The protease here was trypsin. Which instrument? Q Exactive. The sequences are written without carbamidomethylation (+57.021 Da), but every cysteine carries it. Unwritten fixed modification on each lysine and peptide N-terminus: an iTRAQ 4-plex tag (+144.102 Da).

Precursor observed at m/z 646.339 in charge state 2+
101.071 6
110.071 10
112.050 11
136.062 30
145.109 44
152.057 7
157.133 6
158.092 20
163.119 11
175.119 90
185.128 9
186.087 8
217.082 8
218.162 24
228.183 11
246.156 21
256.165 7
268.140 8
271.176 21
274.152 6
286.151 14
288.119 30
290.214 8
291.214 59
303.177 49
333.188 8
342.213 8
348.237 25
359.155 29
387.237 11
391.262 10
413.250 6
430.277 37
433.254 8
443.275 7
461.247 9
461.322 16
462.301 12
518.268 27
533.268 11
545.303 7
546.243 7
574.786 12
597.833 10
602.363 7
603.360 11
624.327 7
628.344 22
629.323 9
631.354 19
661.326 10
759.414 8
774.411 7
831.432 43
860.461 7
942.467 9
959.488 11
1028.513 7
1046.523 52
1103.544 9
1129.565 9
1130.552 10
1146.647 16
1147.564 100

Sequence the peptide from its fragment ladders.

With m/z 646.339 and charge 2+, the precursor has a neutral mass of 1290.663 Da.

The y series goes from the C-terminus, and its starting value is water plus a proton (19.018):
y1 175.119: +156.101 = R
y2 303.177: +128.058 = Q
y4 533.268: +230.091 = a gap consistent with E + T, or M + V
y5 661.326: +128.058 = Q
y6 774.411: +113.085 = L/I
y7 831.432: +57.021 = G
y8 959.488: +128.056 = Q
y9 1046.523: +87.035 = S
From the last y ion to the whole peptide (MH+): 245.15 = T with the terminal +144.10

b ions, from the N-terminus, starting at a proton (1.007):
b1 246.156: +245.149 = T with the terminal +144.10
b2 333.188: +87.032 = S
b3 461.247: +128.059 = Q
b4 518.268: +57.021 = G
b5 631.354: +113.086 = L/I
b6 759.414: +128.060 = Q
b7 860.461: +101.047 = T
Subtract the last b ion from the whole peptide (MH+, less water): 413.20 = residues not identified by this step

Given the precursor mass, the b ion at 860.461 and the y ion at 303.177 break bonds that are 129.04 apart: E

Match = TSQGLQTEQR, mass (calc.) = 1290.665 Da. The steps do not tell L from I, so the letters chosen there are not shown by the ladders.

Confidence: 99%
Peak labels: 101.07 = immonium Q, 145.11 = cleaved tag, 158.09 = y1-NH3, 175.12 = y1, 218.16 = a1, 246.16 = b1, 286.15 = y2-NH3, 303.18 = y2, 333.19 = b2, 359.16 = internal QTE, 433.25 = a3, 461.25 = b3, 518.27 = b4, 533.27 = y4, 603.36 = a5, 631.35 = b5, 661.33 = y5, 759.41 = b6, 774.41 = y6, 831.43 = y7, 860.46 = b7, 942.47 = y8-NH3, 959.49 = y8, 1028.51 = y9-H2O, 1046.52 = y9